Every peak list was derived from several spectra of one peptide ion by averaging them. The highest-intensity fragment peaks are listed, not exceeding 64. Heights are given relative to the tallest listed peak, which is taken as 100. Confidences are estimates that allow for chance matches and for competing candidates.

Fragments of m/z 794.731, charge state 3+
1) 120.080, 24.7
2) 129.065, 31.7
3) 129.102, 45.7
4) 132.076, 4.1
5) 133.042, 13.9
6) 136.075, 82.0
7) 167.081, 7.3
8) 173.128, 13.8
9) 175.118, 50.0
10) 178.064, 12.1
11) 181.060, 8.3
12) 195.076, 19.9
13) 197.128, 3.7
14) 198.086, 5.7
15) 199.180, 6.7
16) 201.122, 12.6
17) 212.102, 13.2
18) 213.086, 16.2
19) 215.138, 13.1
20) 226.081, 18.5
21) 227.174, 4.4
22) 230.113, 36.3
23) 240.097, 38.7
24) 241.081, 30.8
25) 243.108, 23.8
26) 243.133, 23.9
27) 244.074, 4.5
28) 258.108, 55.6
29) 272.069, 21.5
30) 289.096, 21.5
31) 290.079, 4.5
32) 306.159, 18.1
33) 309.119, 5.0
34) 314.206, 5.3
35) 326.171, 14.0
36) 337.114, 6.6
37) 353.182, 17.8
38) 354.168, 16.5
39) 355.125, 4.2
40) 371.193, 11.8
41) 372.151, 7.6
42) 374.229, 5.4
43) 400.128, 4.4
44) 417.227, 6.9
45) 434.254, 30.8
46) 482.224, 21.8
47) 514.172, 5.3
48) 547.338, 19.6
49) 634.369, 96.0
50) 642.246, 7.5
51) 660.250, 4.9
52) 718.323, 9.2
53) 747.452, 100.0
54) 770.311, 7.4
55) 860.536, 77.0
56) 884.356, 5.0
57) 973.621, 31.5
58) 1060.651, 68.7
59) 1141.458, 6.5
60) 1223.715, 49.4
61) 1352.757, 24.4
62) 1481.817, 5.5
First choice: QEIEC(+57.02)QNQEYSLLLSIKMR
Est. probability: 0.99
Monoisotopic mass: 2381.1719 Da; Matched intensity: 79%; Bond coverage: 13 of 18; Species: Homo sapiens; Residues whose order the peaks leave open: Q1-E2, E4-Q8
Interpreted peaks: y6 = 747.452, y5 = 634.369, immonium Y = 136.075, y7 = 860.536, y9 = 1060.651, b2 = 258.108, y1 = 175.118, y10 = 1223.715, b2-H2O = 240.097, a2 = 230.113, y8 = 973.621, y3 = 434.254, b2-NH3 = 241.081, y11 = 1352.757, EI internal = 243.133, QN internal = 243.108, b4-H2O = 482.224, C(+57.02)Q internal = 289.096, EC(+57.02)-H2O internal = 272.069, y4 = 547.338, y2 = 306.159, b3-H2O = 353.182, b3-NH3 = 354.168, immonium C(cam) = 133.042, SL-CO internal = 173.128, EI-CO internal = 215.138, SL internal = 201.122, b3 = 371.193, NQE internal = 372.151, b6-H2O = 770.311, y3-NH3 = 417.227, LL-CO internal = 199.180, b9-H2O = 1141.458, y6²⁺ = 374.229, SLL internal = 314.206, b7-H2O = 884.356, EC(+57.02) internal = 290.079, LL internal = 227.174

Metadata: Taxonomy: Homo sapiens. Fragmentation was done with HCD.